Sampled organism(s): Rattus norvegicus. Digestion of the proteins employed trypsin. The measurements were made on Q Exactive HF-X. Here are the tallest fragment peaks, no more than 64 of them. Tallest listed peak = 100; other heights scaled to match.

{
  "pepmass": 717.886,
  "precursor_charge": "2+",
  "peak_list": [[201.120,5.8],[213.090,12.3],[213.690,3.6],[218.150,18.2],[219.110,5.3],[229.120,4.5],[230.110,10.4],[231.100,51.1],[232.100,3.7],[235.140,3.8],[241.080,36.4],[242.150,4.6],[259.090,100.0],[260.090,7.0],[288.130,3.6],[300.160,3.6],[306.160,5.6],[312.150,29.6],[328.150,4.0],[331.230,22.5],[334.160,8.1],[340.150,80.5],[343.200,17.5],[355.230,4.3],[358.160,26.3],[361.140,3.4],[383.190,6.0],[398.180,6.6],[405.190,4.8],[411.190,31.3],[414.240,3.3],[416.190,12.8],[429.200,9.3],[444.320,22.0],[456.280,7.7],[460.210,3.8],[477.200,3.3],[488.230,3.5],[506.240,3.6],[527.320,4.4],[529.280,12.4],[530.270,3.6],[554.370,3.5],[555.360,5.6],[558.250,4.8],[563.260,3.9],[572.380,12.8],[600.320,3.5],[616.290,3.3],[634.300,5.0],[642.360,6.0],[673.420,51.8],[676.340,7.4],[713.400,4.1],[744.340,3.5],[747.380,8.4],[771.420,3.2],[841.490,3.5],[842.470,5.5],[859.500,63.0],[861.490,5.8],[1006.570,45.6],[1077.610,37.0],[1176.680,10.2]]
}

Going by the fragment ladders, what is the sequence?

Precursor: m/z 717.886; charge: 2+; neutral mass: 1433.757 Da.

The y ions, taken from the C-terminus, build up from water plus a proton (19.018):
y2 218.150: +199.132 = a mass that would fit A + K
y3 331.230: +113.080 = L/I
y4 444.320: +113.090 = L/I
y5 572.380: +128.060 = Q
y6 673.420: +101.040 = T
y7 859.500: +186.080 = W
y8 1006.570: +147.070 = F
y9 1077.610: +71.040 = A
y10 1176.680: +99.070 = V
Intact peptide (MH+) less the final y ion: 258.08 = maybe E + E

Take a proton (1.007) as the start and read the b series from the N-terminus:
b2 259.090: +258.083 = maybe E + E
b3 358.160: +99.070 = V
b4 429.200: +71.040 = A

That gives <258.083>VAFWTQLL<199.132>; these steps do not settle the rest. L is written for L/I.

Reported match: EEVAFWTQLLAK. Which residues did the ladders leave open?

EE accounts for the 258.083 gap (calc. 258.085).
AK accounts for the 199.132 gap (calc. 199.132).
The peptide's calculated mass is 1433.755 Da.

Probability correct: 99%
Matched peaks: 201.120 y2-NH3, 218.150 y2, 229.120 int EV, 231.100 a2, 241.080 b2-H2O, 242.150 int QL, 259.090 b2, 331.230 y3, 340.150 b3-H2O, 343.200 int TQL, 358.160 b3, 398.180 int WTQ-H2O, 405.190 int AFW, 411.190 b4-H2O, 416.190 int WTQ, 429.200 b4, 444.320 y4, 456.280 int TQLL, 506.240 int AFWT, 529.280 int WTQL, 555.360 y5-NH3, 558.250 b5-H2O, 563.260 int FWTQ, 572.380 y5, 673.420 y6, 744.340 b6-H2O, 841.490 y7-H2O, 842.470 y7-NH3, 859.500 y7, 1006.570 y8, 1077.610 y9, 1176.680 y10